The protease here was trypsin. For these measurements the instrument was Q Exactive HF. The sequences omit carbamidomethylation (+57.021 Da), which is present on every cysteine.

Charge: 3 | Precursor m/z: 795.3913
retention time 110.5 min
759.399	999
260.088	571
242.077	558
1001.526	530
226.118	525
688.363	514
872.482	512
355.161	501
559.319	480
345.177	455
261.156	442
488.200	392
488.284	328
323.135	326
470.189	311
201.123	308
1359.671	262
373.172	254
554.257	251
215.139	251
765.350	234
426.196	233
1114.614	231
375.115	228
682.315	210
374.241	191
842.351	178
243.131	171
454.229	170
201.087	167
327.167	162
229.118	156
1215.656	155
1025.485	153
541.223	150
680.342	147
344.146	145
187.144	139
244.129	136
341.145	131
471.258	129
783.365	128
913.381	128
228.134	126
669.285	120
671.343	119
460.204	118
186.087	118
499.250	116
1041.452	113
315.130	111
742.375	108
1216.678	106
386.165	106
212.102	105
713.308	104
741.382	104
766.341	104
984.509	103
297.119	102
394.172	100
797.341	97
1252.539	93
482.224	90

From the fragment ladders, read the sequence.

Precursor m/z 795.3913, charge 3+, neutral mass 2383.152 Da.

Take water plus a proton (19.018) as the start and read the y series from the C-terminus:
y2 261.156: +242.138 = a gap that could be E + L/I, or K + N
y3 374.241: +113.085 = L/I
y4 488.284: +114.043 = N
y5 559.319: +71.035 = A
y6 688.363: +129.044 = E
y7 759.399: +71.036 = A
y8 872.482: +113.083 = L/I
y9 1001.526: +129.044 = E
y10 1114.614: +113.088 = L/I
y11 1215.656: +101.042 = T
Last y -> MH+ (whole peptide): 1168.50 = an unresolved gap

b ladder from the N-terminus, baseline proton = 1.007:
b(n) 260.088: +259.081 = a gap that could be C(+57.02) + V, or M + Q
b(n) 373.172: +113.084 = L/I
b(n) 488.200: +115.028 = D
b(n) 713.308: +225.108 = a gap that could be P + Q
b(n) 842.351: +129.043 = E
b(n) 913.381: +71.030 = A
b(n) 1041.452: +128.071 = Q

From b 1041.452, y 1215.656 and the neutral mass: 128.06 = Q

The steps fix <259.081>LD<225.108>EAQQTLELAEANL<242.138>, where a mass stands for residues that they leave open. Mass does not tell L from I, so L stands for either.

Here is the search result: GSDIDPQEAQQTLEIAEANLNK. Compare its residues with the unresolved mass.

259.081 = GSD (calculated 259.080)
225.108 = PQ (calculated 225.111)
242.138 = NK (calculated 242.138)
Its calculated mass is 2383.150 Da, and the precursor gives 2383.152.

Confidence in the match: confident
Assignments: 186.087 AN internal, 187.144 TL-28 internal, 201.087 EA internal, 201.123 DI-28 internal, 215.139 TL internal, 226.118 PQ internal, 228.134 NL internal, 229.118 DI internal, 242.077 b3-18, 243.131 LE internal, 244.129 y2-17, 260.088 b3, 261.156 y2, 297.119 EAN-18 internal, 315.130 EAN internal, 341.145 DPQ internal, 344.146 DID internal, 345.177 a4, 355.161 b4-18, 373.172 b4, 374.241 y3, 386.165 AEAN internal, 426.196 PQEA internal, 454.229 IDPQ internal, 460.204 a5, 470.189 b5-18, 471.258 y4-17, 488.200 b5, 488.284 y4, 554.257 PQEAQ internal, 559.319 y5, 682.315 PQEAQQ internal, 688.363 y6, 713.308 b7, 741.382 y7-18, 742.375 y7-17, 759.399 y7, 842.351 b8, 872.482 y8, 913.381 b9, 1001.526 y9, 1041.452 b10, 1114.614 y10, 1215.656 y11, 1252.539 b12-18